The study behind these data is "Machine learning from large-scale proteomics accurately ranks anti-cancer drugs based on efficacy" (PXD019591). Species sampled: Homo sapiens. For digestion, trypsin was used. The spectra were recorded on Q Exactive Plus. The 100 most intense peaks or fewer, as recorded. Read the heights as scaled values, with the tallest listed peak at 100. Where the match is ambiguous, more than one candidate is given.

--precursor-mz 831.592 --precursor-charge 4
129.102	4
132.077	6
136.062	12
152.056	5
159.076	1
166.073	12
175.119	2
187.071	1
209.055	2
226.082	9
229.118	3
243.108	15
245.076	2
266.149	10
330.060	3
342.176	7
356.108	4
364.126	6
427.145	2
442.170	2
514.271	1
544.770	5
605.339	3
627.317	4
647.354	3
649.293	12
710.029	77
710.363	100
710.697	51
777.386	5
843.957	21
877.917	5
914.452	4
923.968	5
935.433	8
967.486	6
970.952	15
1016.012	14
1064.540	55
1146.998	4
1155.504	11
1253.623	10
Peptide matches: {"NQVEEDAEDS(+79.97)GEADDEEKPEIHKPGQNSF": "fairly high, 90%"}
Mods: phosphorylation on S10
Formula: C133H200N37O61P
Theoretical neutral mass: 3322.3423 Da
Cleavages seen: 10 of 28
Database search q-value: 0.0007
Source protein: WD repeat and HMG-box DNA-binding protein 1 (WDHD1, O75717)
Residues: 859-887
Residues whose order the peaks leave open: N1-Q2, E4-E12, D15-K18, P19-E20, P24-F29
Peak annotations: 226.08 is b2-NH3; 243.11 is b2; 342.18 is b3; 514.27 is y9²⁺; 605.34 is int PEIHK; 627.32 is y11²⁺; 649.29 is y6; 777.39 is y7; 877.92 is y15²⁺; 914.45 is y8; 935.43 is y16²⁺; 970.95 is y17²⁺; 1253.62 is y11